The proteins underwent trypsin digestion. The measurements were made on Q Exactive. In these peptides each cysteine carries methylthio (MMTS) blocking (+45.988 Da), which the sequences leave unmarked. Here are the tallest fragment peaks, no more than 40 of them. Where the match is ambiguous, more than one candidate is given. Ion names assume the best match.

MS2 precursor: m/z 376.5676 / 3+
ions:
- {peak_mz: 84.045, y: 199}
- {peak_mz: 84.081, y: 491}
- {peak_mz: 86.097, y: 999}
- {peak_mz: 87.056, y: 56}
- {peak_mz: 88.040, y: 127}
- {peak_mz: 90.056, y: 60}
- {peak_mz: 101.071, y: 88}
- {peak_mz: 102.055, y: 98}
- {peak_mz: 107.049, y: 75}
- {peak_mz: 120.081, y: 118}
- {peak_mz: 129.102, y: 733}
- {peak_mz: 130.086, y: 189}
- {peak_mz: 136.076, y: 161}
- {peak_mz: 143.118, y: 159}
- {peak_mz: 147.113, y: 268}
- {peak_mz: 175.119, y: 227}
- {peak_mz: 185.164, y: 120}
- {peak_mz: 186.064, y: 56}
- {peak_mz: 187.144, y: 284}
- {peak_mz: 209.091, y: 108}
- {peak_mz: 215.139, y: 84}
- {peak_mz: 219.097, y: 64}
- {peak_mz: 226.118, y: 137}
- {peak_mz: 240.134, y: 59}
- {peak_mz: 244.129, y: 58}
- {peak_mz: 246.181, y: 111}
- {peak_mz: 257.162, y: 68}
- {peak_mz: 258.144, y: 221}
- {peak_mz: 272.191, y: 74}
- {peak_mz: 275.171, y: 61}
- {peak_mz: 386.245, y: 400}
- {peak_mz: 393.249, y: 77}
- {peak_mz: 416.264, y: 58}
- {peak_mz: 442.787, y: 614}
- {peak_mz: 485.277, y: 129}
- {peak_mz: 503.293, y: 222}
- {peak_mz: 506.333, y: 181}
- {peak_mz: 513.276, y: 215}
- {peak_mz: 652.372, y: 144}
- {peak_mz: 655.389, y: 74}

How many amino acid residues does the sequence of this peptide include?
Length: 9 residues.

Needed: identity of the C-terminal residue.
The residue is arginine (R).

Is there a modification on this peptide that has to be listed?
No, none.

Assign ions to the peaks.
175.119 = y1 | 272.191 = y4^2 | 386.245 = y6^2 | 442.787 = y7^2 | 244.129 = b2 | 655.389 = y5-17 | 226.118 = b2-18 | 88.040 = a1 | 84.045 = imm. E-18 | 84.081 = imm. K-17 | 86.097 = imm. L/I | 102.055 = imm. E

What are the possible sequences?
DKIVEVLRR
Reliability: near certain

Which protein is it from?
Ubiquitin-conjugating enzyme E2 1 (UBC1, P21734), residues 184 to 192.